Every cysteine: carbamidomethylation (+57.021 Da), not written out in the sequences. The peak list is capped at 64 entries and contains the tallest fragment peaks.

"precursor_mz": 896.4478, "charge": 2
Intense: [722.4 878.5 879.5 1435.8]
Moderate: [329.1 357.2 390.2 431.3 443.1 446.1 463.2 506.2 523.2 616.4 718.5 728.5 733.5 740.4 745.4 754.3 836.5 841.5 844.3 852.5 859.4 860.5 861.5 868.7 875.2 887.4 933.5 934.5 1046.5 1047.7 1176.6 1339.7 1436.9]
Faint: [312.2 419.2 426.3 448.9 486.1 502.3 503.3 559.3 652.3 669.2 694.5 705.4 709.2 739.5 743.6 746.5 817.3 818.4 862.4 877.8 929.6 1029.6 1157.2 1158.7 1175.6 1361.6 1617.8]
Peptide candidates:
1) LTAAPYELSTENAQQR (prob. 0.99)
Modifications: none
Calculated mass: 1790.8799 Da
Precursor mass error: +0.6 ppm
Bonds covered: 9 of 15
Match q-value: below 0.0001
Taxon: Cutibacterium granulosum
Neutral mass: 1790.881 Da
Order taken from the database: L1-A4, P5-Y6, S9-T10
Identified fragments: a4 329.1 | b4 357.2 | a5 426.3 | y3 431.3 | y4 502.3 | y5 616.4 | y12(2+) 718.5 | b7-H2O 728.5 | y6 745.4 | b8-H2O 841.5 | b8 859.4 | b8 13C 860.5 | p-H2O(2+) 887.4 | y8 933.5 | y8 13C 934.5 | b10-H2O or y9-NH3 1029.6 | y9 1046.5 | y10 1175.6 | b11 1176.6 | b13 1361.6 | y12 1435.8 | y12 13C 1436.9 | b15 1617.8

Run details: Source species: Cutibacterium granulosum DSM 20700. Proteolysis was carried out with trypsin. These are CID spectra acquired on Orbitrap Fusion Lumos. Fragment m/z values are accurate only to about 0.5.